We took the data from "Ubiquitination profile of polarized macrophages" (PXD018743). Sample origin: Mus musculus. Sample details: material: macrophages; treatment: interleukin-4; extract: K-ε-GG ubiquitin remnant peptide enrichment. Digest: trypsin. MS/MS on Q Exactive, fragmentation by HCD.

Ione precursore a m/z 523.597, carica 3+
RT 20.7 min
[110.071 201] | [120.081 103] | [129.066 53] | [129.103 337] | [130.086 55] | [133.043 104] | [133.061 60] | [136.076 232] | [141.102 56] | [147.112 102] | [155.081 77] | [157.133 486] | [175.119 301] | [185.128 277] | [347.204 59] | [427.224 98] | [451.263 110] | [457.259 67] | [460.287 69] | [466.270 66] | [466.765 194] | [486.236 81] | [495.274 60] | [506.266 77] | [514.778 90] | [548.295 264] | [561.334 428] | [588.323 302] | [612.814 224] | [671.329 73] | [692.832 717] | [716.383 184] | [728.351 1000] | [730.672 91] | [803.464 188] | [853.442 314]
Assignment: IAC[Carbamidomethyl]EK[GG]HQHLYR
How sure: 99%
Close rivals: nothing close
Molecular formula: C67H105N23O19S; Calculated mass: 1567.7678 Da; Explained intensity: 67%; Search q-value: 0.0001; From protein: Carnitine O-palmitoyltransferase 1, liver isoform (Cpt1a, P97742); Protein positions: 635-645; Organism: Mus musculus; Measured neutral mass: 1567.769 Da; Order taken from the database: L9-Y10
Matched peaks: 728.351 [y10 2+]; 692.832 [y9 2+]; 157.133 [a2]; 853.442 [y6]; 588.323 [y4]; 175.119 [y1]; 185.128 [b2]; 548.295 [y7 2+]; 136.076 [Y immonium]; 612.814 [y8 2+]; 110.071 [H immonium]; 716.383 [y5]; 451.263 [y3]; 133.043 [C(cam) immonium]; 427.224 [y6 2+]